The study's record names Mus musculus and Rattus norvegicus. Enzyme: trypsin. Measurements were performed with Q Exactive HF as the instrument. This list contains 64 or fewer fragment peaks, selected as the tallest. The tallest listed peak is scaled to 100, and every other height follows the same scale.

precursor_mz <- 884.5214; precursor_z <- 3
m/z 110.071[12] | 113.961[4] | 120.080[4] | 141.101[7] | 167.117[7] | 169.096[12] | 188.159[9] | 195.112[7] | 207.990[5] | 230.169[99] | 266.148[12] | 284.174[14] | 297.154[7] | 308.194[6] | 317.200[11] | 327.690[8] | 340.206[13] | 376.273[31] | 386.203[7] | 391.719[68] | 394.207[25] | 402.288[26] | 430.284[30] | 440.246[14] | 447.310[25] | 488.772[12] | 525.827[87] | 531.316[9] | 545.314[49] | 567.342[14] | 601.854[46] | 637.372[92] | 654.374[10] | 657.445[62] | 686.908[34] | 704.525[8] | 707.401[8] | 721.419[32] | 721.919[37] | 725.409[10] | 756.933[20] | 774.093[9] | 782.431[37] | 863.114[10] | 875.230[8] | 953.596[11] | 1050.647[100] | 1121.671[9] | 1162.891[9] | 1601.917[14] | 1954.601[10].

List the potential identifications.
[+229.1629]-SLHSAGPPLLAVSAAPPAQPLAK[+229.1629] - 0.99

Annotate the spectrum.
110.071: imm H
141.101: AP-CO internal
167.117: PP-CO internal
169.096: AP internal
195.112: PP internal
230.169: whole tag
266.148: APP internal
284.174: b3++
297.154: PAQ internal
308.194: PPL internal
317.200: b1+
327.690: b4++
376.273: y1+
391.719: b6++
394.207: PPAQ internal
402.288: a2+
430.284: b2+
440.246: b7++
447.310: y2+
488.772: b8++
525.827: y8++
545.314: b9++
567.342: b3+
601.854: b10++
637.372: b11++
654.374: b4+
657.445: y4+
686.908: b12++
707.401: b5-H2O+
721.419: b13-H2O++
721.919: b13-H2O++ 13C
725.409: b5+
756.933: b14-H2O++
782.431: b6+
953.596: y7+
1050.647: y8+
1601.917: b15+

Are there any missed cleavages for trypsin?
Zero missed sites.

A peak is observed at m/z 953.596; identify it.
m/z 953.596 represents y7+, namely the last 7 residues (PAQPLAK), charge 1+.

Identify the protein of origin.
Bromodomain-containing protein 2 (Brd2, Q7JJ13, Mus musculus), residues 252 to 274 (shared; other genes: 1).